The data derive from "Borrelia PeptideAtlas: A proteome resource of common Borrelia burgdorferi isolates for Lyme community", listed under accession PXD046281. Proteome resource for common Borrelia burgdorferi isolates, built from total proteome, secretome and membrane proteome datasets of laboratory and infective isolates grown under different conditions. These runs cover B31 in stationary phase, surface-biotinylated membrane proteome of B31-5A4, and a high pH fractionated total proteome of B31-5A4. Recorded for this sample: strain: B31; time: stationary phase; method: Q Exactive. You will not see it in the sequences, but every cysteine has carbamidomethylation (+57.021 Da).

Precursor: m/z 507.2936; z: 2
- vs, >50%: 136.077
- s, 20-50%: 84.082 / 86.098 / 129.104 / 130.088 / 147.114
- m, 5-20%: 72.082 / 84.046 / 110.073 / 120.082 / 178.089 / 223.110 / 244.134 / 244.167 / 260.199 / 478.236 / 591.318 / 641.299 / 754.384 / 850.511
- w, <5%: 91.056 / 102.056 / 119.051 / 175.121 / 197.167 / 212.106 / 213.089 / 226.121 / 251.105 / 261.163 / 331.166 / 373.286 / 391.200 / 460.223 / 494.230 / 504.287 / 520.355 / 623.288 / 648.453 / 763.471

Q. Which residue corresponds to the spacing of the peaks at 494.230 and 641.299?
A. Observed 147.069, residue mass 147.068, matched to phenylalanine (F).

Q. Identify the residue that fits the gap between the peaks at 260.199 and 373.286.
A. gap=113.087; residue=leucine or isoleucine (L/I); residue mass=113.084

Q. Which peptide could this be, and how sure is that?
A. YSN[+0.9840]KFIIK 0.99

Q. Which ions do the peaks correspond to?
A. 147.11 y(1), 260.20 y(2), 373.29 y(3), 520.36 y(4), 648.45 y(5), 850.51 y(7), 251.11 b(2), 494.23 b(4), 641.30 b(5), 754.38 b(6), 129.10 y(1)-H2O, 130.09 y(1)-NH3, 623.29 b(5)-H2O, 223.11 a(2), 244.13 internal-N[+0.9840]K, 261.16 internal-FI, 331.17 internal-SN[+0.9840]K, 391.20 internal-N[+0.9840]KF, 478.24 internal-SN[+0.9840]KF, 504.29 internal-N[+0.9840]KFI, 84.08 imm K-NH3, 86.10 imm L/I, 120.08 imm F, 136.08 imm Y